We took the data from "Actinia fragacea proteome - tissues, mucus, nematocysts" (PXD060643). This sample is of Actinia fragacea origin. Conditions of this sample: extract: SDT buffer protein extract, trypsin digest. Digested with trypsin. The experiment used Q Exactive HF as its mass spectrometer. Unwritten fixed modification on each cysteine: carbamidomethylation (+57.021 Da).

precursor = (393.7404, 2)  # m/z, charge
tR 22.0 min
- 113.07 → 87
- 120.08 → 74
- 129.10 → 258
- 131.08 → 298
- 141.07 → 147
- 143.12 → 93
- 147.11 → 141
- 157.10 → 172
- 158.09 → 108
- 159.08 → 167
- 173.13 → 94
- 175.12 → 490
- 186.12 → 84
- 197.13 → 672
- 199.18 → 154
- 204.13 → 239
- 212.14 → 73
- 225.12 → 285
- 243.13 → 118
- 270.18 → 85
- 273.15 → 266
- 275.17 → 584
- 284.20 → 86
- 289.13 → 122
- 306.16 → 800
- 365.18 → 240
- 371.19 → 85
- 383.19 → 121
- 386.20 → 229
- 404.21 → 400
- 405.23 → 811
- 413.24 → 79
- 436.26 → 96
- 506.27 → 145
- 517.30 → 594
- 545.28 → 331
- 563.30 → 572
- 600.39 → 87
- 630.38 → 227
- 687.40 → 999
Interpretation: VGIIEAGK, 99%
Modifications: none
Calculated mass: 785.4647 Da
Backbone bonds with an ion: 7 of 7
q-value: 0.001
From protein: Endothelin-converting enzyme 1-like (LOC116293591, A0A6P8HMF6)
Location: 222-229
Measured neutral mass: 785.466 Da
Ion assignments:
- 113.07 → 87 ?
- 120.08 → 74 ?
- 129.10 → 258 a2+
- 131.08 → 298 ?
- 141.07 → 147 ?
- 143.12 → 93 ?
- 147.11 → 141 y1+
- 157.10 → 172 b2+
- 158.09 → 108 ?
- 159.08 → 167 ?
- 173.13 → 94 ?
- 175.12 → 490 ?
- 186.12 → 84 y2-H2O+
- 197.13 → 672 ?
- 199.18 → 154 ?
- 204.13 → 239 y2+
- 212.14 → 73 ?
- 225.12 → 285 ?
- 243.13 → 118 ?
- 270.18 → 85 b3+
- 273.15 → 266 ?
- 275.17 → 584 y3+
- 284.20 → 86 internal GII
- 289.13 → 122 ?
- 306.16 → 800 ?
- 365.18 → 240 ?
- 371.19 → 85 internal IEAG
- 383.19 → 121 ?
- 386.20 → 229 y4-H2O+
- 404.21 → 400 y4+
- 405.23 → 811 ?
- 413.24 → 79 internal GIIE
- 436.26 → 96 ?
- 506.27 → 145 ?
- 517.30 → 594 y5+
- 545.28 → 331 ?
- 563.30 → 572 ?
- 600.39 → 87 ?
- 630.38 → 227 y6+
- 687.40 → 999 y7+